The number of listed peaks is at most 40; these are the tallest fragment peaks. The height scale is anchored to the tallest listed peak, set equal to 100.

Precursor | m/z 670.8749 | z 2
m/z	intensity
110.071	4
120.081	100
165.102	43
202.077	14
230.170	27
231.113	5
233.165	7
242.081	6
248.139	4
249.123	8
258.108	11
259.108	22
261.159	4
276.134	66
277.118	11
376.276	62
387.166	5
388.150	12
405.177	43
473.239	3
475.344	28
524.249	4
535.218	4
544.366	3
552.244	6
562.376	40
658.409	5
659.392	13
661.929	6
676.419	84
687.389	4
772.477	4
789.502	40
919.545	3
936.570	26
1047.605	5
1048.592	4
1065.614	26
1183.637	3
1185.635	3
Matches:
* FQEFINSVK(+229.16) [0.99]
Modifications: a TMT 6/10/11-plex tag on K9
Calculated monoisotopic mass: 1339.7339 Da
Precursor mass error: +1.0 ppm
Backbone bonds with an ion: 7 of 8
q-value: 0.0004
Order not fixed by the main ion series: F1-Q2
Peak assignments: 120.081 (immonium F), 230.170 (whole tag), 233.165 (internal FI-CO), 248.139 (a2), 249.123 (internal EF-CO), 258.108 (internal QE), 259.108 (b2-NH3), 261.159 (internal FI), 276.134 (b2), 277.118 (internal EF), 376.276 (y1), 387.166 (b3-H2O), 388.150 (b3-NH3), 405.177 (b3), 475.344 (y2), 524.249 (a4), 535.218 (b4-NH3), 544.366 (y3-H2O), 552.244 (b4), 562.376 (y3), 658.409 (y4-H2O), 659.392 (y4-NH3), 676.419 (y4), 772.477 (y5-NH3), 789.502 (y5), 919.545 (y6-NH3), 936.570 (y6), 1047.605 (y7-H2O), 1048.592 (y7-NH3), 1065.614 (y7)

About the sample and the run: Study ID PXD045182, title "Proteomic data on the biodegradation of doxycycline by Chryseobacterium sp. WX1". Sample origin: Chryseobacterium sp. P567. Recorded for this sample: strain: WX1; material: cells; time: 24 h; medium: doxycycline degradation medium. The digestion used trypsin. The measurements used Orbitrap Exploris 480 as the mass spectrometer and HCD for fragmentation.